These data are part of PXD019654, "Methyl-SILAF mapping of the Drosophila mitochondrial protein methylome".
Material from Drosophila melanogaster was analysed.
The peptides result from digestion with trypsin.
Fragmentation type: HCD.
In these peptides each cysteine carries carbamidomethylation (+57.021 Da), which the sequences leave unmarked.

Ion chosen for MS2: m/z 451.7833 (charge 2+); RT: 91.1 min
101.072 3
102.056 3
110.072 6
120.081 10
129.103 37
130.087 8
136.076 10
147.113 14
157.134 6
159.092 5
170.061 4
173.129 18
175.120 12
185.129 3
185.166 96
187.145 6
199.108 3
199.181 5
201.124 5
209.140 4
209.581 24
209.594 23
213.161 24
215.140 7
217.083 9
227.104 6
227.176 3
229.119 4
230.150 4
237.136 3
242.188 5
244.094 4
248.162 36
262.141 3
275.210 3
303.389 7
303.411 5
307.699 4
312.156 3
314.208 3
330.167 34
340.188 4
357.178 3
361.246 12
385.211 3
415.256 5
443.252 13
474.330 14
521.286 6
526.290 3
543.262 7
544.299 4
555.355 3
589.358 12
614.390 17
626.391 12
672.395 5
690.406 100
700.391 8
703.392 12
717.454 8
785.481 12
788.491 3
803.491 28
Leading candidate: VLTDLITK
Probability: 0.99
PTMs: none; Calculated monoisotopic mass: 901.5484 Da; Share of listed intensity explained: 65%; Protein: RE39339p (Pdpr, Q8MQN6); Residues: 425-432; Neutral mass: 901.552 Da; Order taken from the database: none
Fragment matches: y1-H2O+ 129.103; y1-NH3+ 130.087; y1+ 147.113; a2+ 185.166; int. LT-CO 187.145; int. LI-CO 199.181; int. DL-CO 201.124; b2+ 213.161; int. LT 215.140; int. TD 217.083; int. LI 227.176; int. DL 229.119; y2-H2O+ 230.150; y2+ 248.162; int. LTD-H2O 312.156; b3+ 314.208; int. LTD 330.167; y3+ 361.246; int. LTDL 443.252; y4+ 474.330; y5+ 589.358; y6-H2O+ 672.395; y6+ 690.406; y7-H2O+ 785.481; y7+ 803.491